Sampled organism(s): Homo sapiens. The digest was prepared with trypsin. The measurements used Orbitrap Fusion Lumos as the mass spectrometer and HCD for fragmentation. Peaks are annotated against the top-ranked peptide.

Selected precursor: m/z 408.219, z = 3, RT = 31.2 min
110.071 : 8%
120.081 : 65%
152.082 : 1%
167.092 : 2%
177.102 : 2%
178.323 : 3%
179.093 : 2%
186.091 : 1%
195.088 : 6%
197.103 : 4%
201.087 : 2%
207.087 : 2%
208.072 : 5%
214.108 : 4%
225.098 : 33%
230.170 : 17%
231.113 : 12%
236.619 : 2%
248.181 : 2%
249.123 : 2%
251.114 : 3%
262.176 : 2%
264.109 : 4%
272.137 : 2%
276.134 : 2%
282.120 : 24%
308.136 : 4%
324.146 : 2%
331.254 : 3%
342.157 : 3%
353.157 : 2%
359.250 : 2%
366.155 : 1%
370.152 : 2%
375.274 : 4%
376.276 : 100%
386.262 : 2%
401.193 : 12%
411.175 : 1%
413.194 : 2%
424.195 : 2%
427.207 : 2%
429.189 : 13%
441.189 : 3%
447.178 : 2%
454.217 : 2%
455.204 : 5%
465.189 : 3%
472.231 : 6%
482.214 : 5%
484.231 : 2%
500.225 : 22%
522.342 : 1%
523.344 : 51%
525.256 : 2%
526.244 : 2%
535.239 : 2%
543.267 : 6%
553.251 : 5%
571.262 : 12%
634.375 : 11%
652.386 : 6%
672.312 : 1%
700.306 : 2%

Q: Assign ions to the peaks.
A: 376.28 is y1; 120.08 is Imm-F; 523.34 is y2; 225.10 is b2; 282.12 is b3; 500.23 is b5; 230.17 is intact tag; 429.19 is b4; 571.26 is b6; 401.19 is a4; 634.38 is y3-H2O; 110.07 is Imm-H; 652.39 is y3; 195.09 is internal-HG; 472.23 is a5; 543.27 is a6; 482.21 is b5-H2O; 553.25 is b6-H2O; 197.10 is a2; 264.11 is b3-H2O; 342.16 is internal-HGF; 359.25 is y1-NH3; 262.18 is y2++; 413.19 is internal-HGFA; 700.31 is b7; 167.09 is internal-HG-CO; 207.09 is b2-H2O; 276.13 is internal-GFA; 424.20 is b8++; 201.09 is internal-AE; 672.31 is a7; 411.18 is b4-H2O

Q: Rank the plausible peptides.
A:
#1 SHGFAAEFK(+229.16), probability 99%

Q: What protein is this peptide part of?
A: Double-stranded RNA-specific adenosine deaminase (ADAR, P55265), residues 737 to 745.

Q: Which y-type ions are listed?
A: y1, y2 and y3.